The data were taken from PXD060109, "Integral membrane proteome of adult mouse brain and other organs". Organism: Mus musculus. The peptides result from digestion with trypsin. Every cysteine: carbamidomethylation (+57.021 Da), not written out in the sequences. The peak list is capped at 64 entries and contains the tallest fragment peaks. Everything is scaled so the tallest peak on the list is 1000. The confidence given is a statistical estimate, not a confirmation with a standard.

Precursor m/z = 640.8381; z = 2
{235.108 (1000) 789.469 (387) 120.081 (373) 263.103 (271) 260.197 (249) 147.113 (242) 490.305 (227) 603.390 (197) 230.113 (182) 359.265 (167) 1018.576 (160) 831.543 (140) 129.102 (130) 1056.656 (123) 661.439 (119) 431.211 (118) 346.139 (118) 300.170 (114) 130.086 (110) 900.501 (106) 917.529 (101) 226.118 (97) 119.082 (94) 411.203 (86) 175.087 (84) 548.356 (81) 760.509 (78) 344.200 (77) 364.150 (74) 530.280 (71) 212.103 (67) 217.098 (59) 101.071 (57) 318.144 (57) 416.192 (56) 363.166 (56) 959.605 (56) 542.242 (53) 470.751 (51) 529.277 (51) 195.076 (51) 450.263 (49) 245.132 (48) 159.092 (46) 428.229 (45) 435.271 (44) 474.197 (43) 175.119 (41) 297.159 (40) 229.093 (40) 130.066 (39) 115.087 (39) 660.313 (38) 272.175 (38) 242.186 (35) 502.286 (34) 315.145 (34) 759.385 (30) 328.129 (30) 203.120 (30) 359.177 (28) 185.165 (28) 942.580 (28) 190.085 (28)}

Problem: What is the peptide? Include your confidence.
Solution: DFTQWLMVLK
Posterior probability: 99%

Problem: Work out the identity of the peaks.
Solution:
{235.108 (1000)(a2+) 789.469 (387)(y6+) 120.081 (373)(imm(F)) 263.103 (271)(b2+) 260.197 (249)(y2+) 147.113 (242)(y1+) 490.305 (227)(y4+) 603.390 (197)(y5+) 230.113 (182)(int(TQ)) 359.265 (167)(y3+) 1018.576 (160)(y8+) 831.543 (140)(?) 129.102 (130)(y1-H2O+) 1056.656 (123)(?) 661.439 (119)(?) 431.211 (118)(int(WLM)) 346.139 (118)(b3-H2O+) 300.170 (114)(int(WL)) 130.086 (110)(y1-NH3+) 900.501 (106)(y7-NH3+) 917.529 (101)(y7+) 226.118 (97)(?) 119.082 (94)(?) 411.203 (86)(?) 175.087 (84)(?) 548.356 (81)(?) 760.509 (78)(?) 344.200 (77)(int(LMV)) 364.150 (74)(b3+) 530.280 (71)(int(WLMV)) 212.103 (67)(int(TQ-H2O)) 217.098 (59)(?) 101.071 (57)(imm(Q)) 318.144 (57)(?) 416.192 (56)(int(TQW)) 363.166 (56)(?) 959.605 (56)(?) 542.242 (53)(?) 470.751 (51)(?) 529.277 (51)(int(TQWL)) 195.076 (51)(?) 450.263 (49)(?) 245.132 (48)(int(LM)) 159.092 (46)(imm(W)) 428.229 (45)(int(QWL)) 435.271 (44)(?) 474.197 (43)(b4-H2O+) 175.119 (41)(?) 297.159 (40)(?) 229.093 (40)(?) 130.066 (39)(?) 115.087 (39)(?) 660.313 (38)(?) 272.175 (38)(int(WL-CO)) 242.186 (35)(y2-H2O+) 502.286 (34)(?) 315.145 (34)(int(QW)) 759.385 (30)(?) 328.129 (30)(?) 203.120 (30)(?) 359.177 (28)(?) 185.165 (28)(?) 942.580 (28)(?) 190.085 (28)(?)}